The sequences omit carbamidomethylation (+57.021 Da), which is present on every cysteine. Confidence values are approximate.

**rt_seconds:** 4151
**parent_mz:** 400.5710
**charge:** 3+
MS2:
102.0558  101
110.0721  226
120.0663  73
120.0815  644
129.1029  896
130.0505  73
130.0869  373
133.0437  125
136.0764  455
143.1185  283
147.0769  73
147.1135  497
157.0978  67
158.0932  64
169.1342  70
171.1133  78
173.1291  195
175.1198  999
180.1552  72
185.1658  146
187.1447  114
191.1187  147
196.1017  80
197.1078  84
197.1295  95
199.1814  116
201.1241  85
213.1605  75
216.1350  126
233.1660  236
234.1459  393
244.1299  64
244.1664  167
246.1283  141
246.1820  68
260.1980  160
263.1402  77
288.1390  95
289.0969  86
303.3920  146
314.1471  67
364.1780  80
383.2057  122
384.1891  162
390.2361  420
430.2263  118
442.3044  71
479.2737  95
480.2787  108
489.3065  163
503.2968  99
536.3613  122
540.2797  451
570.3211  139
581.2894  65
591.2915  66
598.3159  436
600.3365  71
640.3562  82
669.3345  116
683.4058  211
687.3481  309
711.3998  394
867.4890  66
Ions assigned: y1 +K (147.1135), y2 +S (234.1459), y4 +GV (390.2361), y5 +V (489.3065), b3 +CIR (430.2263), b5 +PA (598.3159), b6 +L (711.3998), b8 +VG (867.4890), y1-H2O (129.1029), y1-NH3 (130.0869), y2-H2O (216.1350), b5-NH3 (581.2894), a1 (133.0437), a2 (246.1283), a5 (570.3211), a6 (683.4058), internal-GVS (244.1299)
Interpretation: CIRPALVGVSK (confidence 99%)
Mods: only the fixed ones
Chemical formula: C52H94N16O14S
Neutral mass: 1198.691 Da
Order not shown by the fragments: C1-R3, P4-A5

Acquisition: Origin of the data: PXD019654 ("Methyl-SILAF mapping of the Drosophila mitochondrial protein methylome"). Taxonomy: Drosophila melanogaster. Peptides were generated by digestion with trypsin. Peptides were fragmented with HCD.